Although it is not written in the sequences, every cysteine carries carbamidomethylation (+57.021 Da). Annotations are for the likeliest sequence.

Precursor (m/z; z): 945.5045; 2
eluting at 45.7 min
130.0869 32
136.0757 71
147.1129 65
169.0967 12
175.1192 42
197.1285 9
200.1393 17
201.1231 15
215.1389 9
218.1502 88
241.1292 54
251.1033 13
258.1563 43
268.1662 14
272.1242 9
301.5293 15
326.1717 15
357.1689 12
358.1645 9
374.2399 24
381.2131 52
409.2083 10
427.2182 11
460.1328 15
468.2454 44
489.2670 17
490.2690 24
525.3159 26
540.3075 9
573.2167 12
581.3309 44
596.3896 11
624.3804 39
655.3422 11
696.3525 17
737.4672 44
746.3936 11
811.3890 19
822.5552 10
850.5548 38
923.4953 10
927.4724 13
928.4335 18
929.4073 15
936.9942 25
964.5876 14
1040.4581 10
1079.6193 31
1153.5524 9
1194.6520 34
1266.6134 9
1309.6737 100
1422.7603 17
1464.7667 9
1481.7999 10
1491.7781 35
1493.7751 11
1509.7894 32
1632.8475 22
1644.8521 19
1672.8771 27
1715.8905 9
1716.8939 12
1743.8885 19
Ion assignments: 147.1129 y1 +K, 218.1502 y2 +A, 381.2131 y3 +Y, 468.2454 y4 +S, 581.3309 y5 +L, 696.3525 y6 +D, 811.3890 y7 +D, 1040.4581 y9 +ND, 1153.5524 y10 +L, 1266.6134 y11 +L, 1464.7667 y13 +VV, 1632.8475 y15 +PA, 258.1563 b2 +TR, 525.3159 b5 +PAV, 624.3804 b6 +V, 737.4672 b7 +L, 850.5548 b8 +L, 964.5876 b9 +N, 1079.6193 b10 +D, 540.3075 b10^2, 1194.6520 b11 +D, 1309.6737 b12 +D, 655.3422 b12^2, 1422.7603 b13 +L, 1509.7894 b14 +S, 1672.8771 b15 +Y, 1743.8885 b16 +A, 130.0869 y1-NH3, 200.1393 y2-H2O, 201.1231 y2-NH3, 241.1292 b2-NH3, 1491.7781 b14-H2O, 746.3936 b14-H2O^2, 596.3896 a6, 822.5552 a8, 1481.7999 a14, 1644.8521 a15, 1715.8905 a16, 936.9942 precursor-NH3^2, 169.0967 int. PA, 251.1033 int. SY, 268.1662 int. PAV, 460.1328 int. NDDD, 136.0757 Y immonium, 1716.8939 a16+i
Candidate: TRPAVVLLNDDDLSYAK
Estimated confidence: very strong
PTMs: none | Theoretical neutral mass: 1888.9894 Da | Error: +2.6 ppm

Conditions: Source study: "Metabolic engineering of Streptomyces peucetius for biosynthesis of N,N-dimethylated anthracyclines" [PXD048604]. Sampled organism(s): Streptomyces peucetius subsp. caesius. Biomass lysed in SDS buffer, chloroform-methanol precipitation, RapiGest, DTT/iodoacetamide, trypsin digestion, StageTip C18 desalting; nanoLC (HSS T3 C18) on Q Exactive HF, positive DDA, MaxQuant LFQ. The sample was digested using trypsin. Acquired on Q Exactive HF with HCD.